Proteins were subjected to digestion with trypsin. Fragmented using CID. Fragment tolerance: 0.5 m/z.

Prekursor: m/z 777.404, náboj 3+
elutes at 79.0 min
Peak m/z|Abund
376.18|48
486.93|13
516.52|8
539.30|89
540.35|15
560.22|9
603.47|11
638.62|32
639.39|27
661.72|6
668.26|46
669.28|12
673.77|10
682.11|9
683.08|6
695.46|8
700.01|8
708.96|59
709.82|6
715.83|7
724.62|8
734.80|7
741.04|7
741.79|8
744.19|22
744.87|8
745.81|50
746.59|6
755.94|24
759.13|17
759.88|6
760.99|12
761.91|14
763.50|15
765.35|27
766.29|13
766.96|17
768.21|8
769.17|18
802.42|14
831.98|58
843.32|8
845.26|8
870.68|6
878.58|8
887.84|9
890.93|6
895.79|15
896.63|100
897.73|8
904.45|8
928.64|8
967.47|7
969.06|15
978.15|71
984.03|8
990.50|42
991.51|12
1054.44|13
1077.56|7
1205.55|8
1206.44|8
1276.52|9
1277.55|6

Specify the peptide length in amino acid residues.
Peptide length = 17 residues.

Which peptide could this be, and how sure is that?
(tmt)-TC(cam)SPTTLSQASADLEYK(tmt)
P(correct): 99%
Close rivals: none in contention

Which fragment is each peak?
896.63 b15++ or y5; 539.30 y2; 978.15 b16++; 708.96 b12-H2O++; 831.98 b14++; 376.18 y1; 668.26 y3; 990.50 b7; 638.62 b10++; 763.50 y4-H2O; 540.35 y2 isotope; 969.06 b16-H2O++; 1054.44 y7; 669.28 y3 isotope; 991.51 b7 isotope; 603.47 b9++; 1276.52 b10; 560.22 b3-H2O; 682.11 b11++; 1205.55 b9; 1077.56 b8; 967.47 y6; 1277.55 b10 isotope